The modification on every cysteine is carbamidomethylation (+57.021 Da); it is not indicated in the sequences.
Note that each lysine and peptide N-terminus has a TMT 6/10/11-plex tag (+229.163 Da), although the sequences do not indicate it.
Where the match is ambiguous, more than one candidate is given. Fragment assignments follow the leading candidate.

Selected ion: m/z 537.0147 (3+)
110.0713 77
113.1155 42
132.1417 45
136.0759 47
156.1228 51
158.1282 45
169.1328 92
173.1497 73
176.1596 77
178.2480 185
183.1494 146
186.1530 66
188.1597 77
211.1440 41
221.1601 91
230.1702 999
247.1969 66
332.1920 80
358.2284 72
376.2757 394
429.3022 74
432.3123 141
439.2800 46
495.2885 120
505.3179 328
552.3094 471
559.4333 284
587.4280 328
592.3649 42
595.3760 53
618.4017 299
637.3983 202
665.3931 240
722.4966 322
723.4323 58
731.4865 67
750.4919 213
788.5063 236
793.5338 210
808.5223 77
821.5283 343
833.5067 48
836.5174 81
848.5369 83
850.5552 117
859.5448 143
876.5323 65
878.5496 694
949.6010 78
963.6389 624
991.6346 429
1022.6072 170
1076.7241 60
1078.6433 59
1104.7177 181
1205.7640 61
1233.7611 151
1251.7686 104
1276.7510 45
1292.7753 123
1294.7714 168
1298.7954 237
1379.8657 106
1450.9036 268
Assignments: 376.2757: y1 | 505.3179: y2 | 618.4017: y3 | 731.4865: y4 | 788.5063: y5 | 859.5448: y6 | 1022.6072: y7 | 587.4280: b1 | 750.4919: b2 | 821.5283: b3 | 878.5496: b4 | 991.6346: b5 | 1104.7177: b6 | 1233.7611: b7 | 559.4333: a1 | 722.4966: a2 | 793.5338: a3 | 850.5552: a4 | 963.6389: a5 | 1076.7241: a6 | 1205.7640: a7 | 136.0759: imm. Y | 230.1702: whole tag
Peptide candidates:
#1 KYAGLLEK (almost certain)
Chemical formula: C67[13C]12H132N13[15N]3O18
Error: +0.2 ppm
Backbone bonds with an ion: 7 of 7
Source protein: Platelet-activating factor acetylhydrolase IB subunit beta (PAFAH1B1, P43034)
Protein positions: 46-53
Organism: Homo sapiens

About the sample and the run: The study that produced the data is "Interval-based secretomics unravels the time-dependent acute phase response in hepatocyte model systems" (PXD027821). Organism of origin: Homo sapiens. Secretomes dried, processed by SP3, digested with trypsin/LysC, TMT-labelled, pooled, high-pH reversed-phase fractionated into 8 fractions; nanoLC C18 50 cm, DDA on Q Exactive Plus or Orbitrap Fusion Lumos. Sample conditions: material: secretome (cell culture supernatant). Digest: trypsin.